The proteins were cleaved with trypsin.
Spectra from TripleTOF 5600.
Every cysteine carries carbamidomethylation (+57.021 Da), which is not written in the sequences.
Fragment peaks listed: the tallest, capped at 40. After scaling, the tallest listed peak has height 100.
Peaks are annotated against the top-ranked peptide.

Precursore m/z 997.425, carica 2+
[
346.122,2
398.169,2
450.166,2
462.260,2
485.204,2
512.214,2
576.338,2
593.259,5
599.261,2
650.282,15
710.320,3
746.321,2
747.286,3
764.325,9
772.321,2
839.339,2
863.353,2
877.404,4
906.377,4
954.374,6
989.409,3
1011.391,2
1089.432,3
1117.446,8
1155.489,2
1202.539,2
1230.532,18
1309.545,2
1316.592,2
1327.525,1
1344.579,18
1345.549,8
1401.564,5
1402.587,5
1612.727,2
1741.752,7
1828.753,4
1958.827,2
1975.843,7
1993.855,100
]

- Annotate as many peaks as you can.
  {"y(5)": 593.259, "y(6)": 650.282, "y(7)": 764.325, "y(8)": 877.404, "y(10)": 1155.489, "b(3)": 346.122, "b(6)": 710.320, "b(7)": 839.339, "b(8)": 954.374, "b(9)": 1117.446, "b(10)": 1230.532, "b(11)": 1344.579, "b(12)": 1401.564, "b(15)": 1741.752, "b(16)": 1828.753, "y(7)-H2O": 746.321, "y(7)-NH3": 747.286, "b(11)-NH3": 1327.525, "b(16)-NH3²⁺": 906.377, "a(10)": 1202.539, "prec": 1993.855, "internal-GPNE": 398.169}

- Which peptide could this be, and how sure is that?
  TEDINHEDYLNGPNESF
Match confidence: firm, 99%